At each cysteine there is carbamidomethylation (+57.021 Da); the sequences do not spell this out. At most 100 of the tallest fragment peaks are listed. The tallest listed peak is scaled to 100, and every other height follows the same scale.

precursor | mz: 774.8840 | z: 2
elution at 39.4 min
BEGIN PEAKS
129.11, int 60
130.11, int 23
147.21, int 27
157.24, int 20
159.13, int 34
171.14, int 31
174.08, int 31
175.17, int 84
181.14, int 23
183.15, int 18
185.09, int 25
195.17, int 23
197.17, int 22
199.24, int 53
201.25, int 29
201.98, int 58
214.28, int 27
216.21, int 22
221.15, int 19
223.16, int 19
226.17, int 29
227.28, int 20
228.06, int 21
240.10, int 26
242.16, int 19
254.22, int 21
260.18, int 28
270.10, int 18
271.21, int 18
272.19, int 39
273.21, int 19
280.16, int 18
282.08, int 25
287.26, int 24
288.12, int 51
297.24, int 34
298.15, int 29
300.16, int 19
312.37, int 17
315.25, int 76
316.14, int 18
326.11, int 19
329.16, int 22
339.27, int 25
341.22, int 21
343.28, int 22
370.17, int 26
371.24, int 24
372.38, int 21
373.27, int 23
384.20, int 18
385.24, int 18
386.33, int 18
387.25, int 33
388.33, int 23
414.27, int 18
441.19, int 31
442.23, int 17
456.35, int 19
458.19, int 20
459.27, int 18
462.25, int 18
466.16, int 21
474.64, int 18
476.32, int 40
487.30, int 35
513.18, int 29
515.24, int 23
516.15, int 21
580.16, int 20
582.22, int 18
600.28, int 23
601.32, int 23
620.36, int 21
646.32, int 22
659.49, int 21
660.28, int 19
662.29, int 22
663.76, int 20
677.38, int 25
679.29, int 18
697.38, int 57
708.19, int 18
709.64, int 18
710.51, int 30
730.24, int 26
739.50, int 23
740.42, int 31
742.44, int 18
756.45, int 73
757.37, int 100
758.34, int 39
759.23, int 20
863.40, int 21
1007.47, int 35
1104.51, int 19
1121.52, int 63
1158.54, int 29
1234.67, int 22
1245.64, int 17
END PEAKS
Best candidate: NSLLNGSWGSEEKK (99%)
PTMs: none | Calculated mass: 1547.7580 Da | Precursor mass error: -2.9 ppm | Share of listed intensity explained: 22% | Bond coverage: 8 of 13 | Order taken from the database: N1-S2, G6-S7, S10-K13
Assigned peaks: y1-H2O at 129.11 | y1 at 147.21 | imm(W) at 159.13 | a2 at 174.08 | b2-NH3 at 185.09 | b2 at 201.98 | a3 at 287.26 | b3-H2O at 297.24 | b3 at 315.25 | y4-H2O at 515.24 | b6-NH3 at 582.22 | y5 at 620.36 | y6 at 677.38 | y7 at 863.40 | y9 at 1007.47 | y10-NH3 at 1104.51 | y10 at 1121.52 | y11 at 1234.67

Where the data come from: Origin (species): Homo sapiens. The digesting enzyme was trypsin. Mass spectrometer Q Exactive HF, fragmentation HCD. Fragment masses are of low resolution, good to about 0.5 m/z.